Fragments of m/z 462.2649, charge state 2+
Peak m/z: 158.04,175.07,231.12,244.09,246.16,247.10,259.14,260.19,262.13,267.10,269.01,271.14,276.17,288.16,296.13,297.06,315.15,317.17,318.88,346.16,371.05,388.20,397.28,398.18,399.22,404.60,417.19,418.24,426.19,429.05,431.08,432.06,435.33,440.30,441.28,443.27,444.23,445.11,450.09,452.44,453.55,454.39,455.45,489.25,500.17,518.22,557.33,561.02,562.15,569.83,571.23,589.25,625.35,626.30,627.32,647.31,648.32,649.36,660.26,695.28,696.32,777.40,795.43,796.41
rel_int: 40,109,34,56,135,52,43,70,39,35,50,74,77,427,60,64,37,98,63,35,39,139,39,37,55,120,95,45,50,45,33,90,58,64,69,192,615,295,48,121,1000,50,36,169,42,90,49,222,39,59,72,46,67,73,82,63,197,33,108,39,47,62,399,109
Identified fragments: 795.43: y7, 443.27: y4-NH3, 346.16: b3-NH3, 648.32: y6 or b6, 453.55: prec-H2O++, 796.41: y7 iso1
Assignment: KFSTLAEK (95%)
Mods: none; Precursor mass error: +3.1 ppm; Cleavages seen: 1 of 7; Measured neutral mass: 922.515 Da

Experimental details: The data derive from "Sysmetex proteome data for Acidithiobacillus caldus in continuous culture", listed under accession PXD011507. The sample analysed here came from Acidithiobacillus caldus. The proteins were cleaved with trypsin. Spectra were acquired by CID fragmentation; the instrument was LTQ Orbitrap Elite. Fragment m/z values are accurate only to about 0.5.